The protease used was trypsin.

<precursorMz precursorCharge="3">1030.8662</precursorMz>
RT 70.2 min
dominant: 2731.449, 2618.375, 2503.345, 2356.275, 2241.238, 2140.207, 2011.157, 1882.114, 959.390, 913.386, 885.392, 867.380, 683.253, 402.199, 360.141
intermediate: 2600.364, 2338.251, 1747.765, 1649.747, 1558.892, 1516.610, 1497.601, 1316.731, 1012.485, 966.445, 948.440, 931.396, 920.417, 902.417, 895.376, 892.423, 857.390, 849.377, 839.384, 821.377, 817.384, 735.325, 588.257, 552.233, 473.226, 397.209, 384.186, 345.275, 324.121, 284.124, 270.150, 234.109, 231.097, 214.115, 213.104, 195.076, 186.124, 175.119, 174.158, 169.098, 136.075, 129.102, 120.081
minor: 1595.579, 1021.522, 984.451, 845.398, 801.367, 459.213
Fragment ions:
* 175.119 = y1
* 1558.892 = y14
* 1882.114 = y17
* 2011.157 = y18
* 2140.207 = y19
* 2241.238 = y20
* 2356.275 = y21
* 2503.345 = y22
* 2618.375 = y23
* 2731.449 = y24
* 231.097 = b2
* 360.141 = b3
* 473.226 = b4
* 588.257 = b5
* 735.325 = b6
* 2338.251 = y21-H2O
* 2600.364 = y23-H2O
* 459.213 = int TEID
* 120.081 = imm F
Likeliest peptide: (ac)-STEIDFDTEEPLITTVRPLTNSTITVR, 0.90
PTMs: acetylation on the N-terminus; Chemical formula: C134H220N34O49; Precursor mass error: -0.0 ppm; Explained intensity: 53%; Cleavages seen: 11 of 26; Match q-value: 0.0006; Measured neutral mass: 3089.577 Da